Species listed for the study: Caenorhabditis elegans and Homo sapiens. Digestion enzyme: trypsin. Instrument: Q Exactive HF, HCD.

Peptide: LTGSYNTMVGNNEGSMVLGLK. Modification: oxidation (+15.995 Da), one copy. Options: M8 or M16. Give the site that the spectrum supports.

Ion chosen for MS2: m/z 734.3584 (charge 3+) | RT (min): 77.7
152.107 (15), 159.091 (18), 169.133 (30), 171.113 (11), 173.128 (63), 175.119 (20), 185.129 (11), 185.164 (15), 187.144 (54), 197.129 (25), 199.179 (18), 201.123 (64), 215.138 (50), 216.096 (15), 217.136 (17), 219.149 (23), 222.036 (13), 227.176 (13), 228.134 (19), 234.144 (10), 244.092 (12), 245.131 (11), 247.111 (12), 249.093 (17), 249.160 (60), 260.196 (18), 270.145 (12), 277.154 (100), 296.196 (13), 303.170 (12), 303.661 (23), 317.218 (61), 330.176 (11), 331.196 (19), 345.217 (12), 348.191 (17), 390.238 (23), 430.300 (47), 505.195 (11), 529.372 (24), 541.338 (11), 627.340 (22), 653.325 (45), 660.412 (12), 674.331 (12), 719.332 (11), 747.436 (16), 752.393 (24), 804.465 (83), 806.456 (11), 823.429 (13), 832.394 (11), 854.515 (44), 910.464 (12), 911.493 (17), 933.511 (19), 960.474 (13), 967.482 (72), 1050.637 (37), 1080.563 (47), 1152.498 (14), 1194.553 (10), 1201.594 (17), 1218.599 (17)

With the modification at M8, the peptide reads LTGSYNTM[Oxidation]VGNNEGSMVLGLK. The ion evidence from y8 at 804.465, y9 at 933.511 and y12 at 1218.599 matches a modified M8 and not a modification on M16.

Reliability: 0.99
Marked peaks: 187.14 [a2], 197.13 [b2-H2O], 215.14 [b2], 260.20 [y2], 317.22 [y3], 430.30 [y4], 529.37 [y5], 660.41 [y6], 719.33 [b7-H2O], 747.44 [y7], 804.47 [y8], 933.51 [y9], 1201.59 [y12-NH3], 1218.60 [y12]